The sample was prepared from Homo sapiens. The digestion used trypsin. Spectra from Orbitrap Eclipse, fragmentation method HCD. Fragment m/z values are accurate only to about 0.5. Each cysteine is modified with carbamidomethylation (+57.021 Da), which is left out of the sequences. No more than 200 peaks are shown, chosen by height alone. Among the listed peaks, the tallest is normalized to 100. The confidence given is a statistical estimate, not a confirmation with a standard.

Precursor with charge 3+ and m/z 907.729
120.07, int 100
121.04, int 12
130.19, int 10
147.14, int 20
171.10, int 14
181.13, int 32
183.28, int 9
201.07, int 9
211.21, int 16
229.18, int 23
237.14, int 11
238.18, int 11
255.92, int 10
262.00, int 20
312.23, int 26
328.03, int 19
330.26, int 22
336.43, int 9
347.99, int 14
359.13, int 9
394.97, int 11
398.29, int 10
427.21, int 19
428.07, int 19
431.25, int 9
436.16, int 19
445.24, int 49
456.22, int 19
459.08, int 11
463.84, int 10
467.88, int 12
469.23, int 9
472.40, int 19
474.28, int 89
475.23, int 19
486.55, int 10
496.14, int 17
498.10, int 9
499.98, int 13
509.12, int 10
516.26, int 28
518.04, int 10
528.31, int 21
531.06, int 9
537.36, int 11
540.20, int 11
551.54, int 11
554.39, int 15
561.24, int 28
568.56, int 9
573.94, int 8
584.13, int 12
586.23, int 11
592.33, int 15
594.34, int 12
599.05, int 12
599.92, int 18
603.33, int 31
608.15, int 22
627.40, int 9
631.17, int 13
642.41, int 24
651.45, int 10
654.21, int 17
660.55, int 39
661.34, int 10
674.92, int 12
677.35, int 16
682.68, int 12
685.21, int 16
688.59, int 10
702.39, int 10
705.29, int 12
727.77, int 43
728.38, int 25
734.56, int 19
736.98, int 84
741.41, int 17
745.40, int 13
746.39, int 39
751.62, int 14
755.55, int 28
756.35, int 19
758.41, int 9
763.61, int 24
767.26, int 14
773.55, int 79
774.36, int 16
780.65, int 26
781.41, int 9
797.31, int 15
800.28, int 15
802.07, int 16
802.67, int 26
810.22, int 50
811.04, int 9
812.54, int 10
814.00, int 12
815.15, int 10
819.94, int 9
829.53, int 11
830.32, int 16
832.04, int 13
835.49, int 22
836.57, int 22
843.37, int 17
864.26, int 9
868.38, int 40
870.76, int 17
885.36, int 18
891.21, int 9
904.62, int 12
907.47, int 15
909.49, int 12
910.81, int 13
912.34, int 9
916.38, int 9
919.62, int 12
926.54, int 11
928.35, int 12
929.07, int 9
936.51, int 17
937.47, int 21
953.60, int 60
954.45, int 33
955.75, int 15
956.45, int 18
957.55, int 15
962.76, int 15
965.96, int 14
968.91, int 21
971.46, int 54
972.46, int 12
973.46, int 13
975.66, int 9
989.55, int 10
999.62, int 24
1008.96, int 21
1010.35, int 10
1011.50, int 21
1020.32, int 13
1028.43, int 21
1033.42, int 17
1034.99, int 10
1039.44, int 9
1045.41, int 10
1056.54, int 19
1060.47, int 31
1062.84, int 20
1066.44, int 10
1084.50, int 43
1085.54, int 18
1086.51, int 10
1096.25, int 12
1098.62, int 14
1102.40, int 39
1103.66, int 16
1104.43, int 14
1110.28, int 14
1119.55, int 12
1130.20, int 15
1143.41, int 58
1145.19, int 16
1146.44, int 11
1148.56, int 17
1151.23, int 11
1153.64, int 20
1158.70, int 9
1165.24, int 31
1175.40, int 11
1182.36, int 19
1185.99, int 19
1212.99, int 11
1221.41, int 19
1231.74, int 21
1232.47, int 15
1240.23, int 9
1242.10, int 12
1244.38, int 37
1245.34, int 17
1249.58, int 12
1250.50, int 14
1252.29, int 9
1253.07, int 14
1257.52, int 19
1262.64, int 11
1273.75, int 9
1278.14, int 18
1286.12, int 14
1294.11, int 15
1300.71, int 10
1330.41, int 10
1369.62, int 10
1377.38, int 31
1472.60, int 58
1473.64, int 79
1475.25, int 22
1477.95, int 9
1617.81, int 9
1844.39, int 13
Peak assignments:
y1 +K	147.14
y4 +PDD	474.28
y5 +S	561.24
y7 +CF	868.38
y8 +C	1028.43
y9 +D	1143.41
y10 +T	1244.38
y12 +PM	1472.60
y12++	736.98
y13++ +F	810.22
y15++ +TM	926.54
y19++	1103.66
b2 +PL	211.21
b4 +FS	445.24
b5 +A	516.26
b6 +S	603.33
b8 +GL	773.55
b10 +PT	971.46
b12 +MF	1249.58
y3-H2O	359.13
y4-H2O	456.22
y8-H2O	1010.35
b4-H2O	427.21
b10-H2O	953.60
b11-H2O	1084.50
a3	330.26
imm F	120.07
y4 isotope	475.23
b8 isotope	774.36
b10-H2O isotope	954.45
b10 isotope	972.46
b11-H2O isotope	1085.54
y10 isotope	1245.34
Best candidate: PLFSASGLPTMFPMTDCCFSPDDK
How sure: secure
Modifications: only the fixed ones
Formula: C119H177N27O38S4
Bond coverage: 16 of 23
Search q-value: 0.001
Taxon: Homo sapiens